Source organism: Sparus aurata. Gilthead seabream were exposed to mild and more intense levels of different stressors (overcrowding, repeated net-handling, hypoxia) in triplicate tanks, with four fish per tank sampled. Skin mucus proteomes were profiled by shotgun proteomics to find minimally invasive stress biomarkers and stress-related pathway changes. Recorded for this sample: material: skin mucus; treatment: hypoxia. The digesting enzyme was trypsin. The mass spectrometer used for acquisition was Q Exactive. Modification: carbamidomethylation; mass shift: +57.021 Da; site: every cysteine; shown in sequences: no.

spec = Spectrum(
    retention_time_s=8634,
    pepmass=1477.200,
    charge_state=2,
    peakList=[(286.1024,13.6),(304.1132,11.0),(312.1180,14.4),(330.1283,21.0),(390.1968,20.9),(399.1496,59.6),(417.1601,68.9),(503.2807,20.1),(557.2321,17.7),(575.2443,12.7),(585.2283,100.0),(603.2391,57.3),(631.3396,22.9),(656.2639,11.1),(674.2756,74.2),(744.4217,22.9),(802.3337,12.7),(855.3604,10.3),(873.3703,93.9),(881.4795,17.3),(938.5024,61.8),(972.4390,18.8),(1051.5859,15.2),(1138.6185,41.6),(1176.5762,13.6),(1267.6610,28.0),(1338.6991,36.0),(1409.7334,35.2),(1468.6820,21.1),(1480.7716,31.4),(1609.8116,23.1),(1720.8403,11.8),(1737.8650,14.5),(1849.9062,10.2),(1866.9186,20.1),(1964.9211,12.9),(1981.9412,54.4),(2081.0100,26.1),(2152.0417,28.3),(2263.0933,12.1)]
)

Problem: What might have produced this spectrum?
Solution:
* [+42.0106]-ATDSWAQAVDEQEAAAESIGHLQLNEK 0.99

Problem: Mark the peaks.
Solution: 286.1024 int. TDS-H2O, 304.1132 int. TDS, 312.1180 b3-H2O, 330.1283 b3, 390.1968 y3, 399.1496 b4-H2O, 417.1601 b4, 503.2807 y4, 575.2443 a5, 585.2283 b5-H2O, 603.2391 b5, 631.3396 y5, 656.2639 b6-H2O, 674.2756 b6, 744.4217 y6, 802.3337 b7, 855.3604 b8-H2O, 873.3703 b8, 881.4795 y7, 938.5024 y8, 972.4390 b9, 1051.5859 y9, 1138.6185 y10, 1267.6610 y11, 1338.6991 y12, 1409.7334 y13, 1468.6820 precursor-NH3^2, 1480.7716 y14, 1609.8116 y15, 1720.8403 y16-NH3, 1737.8650 y16, 1866.9186 y17, 1964.9211 y18-NH3, 1981.9412 y18, 2081.0100 y19, 2152.0417 y20, 2263.0933 y21-NH3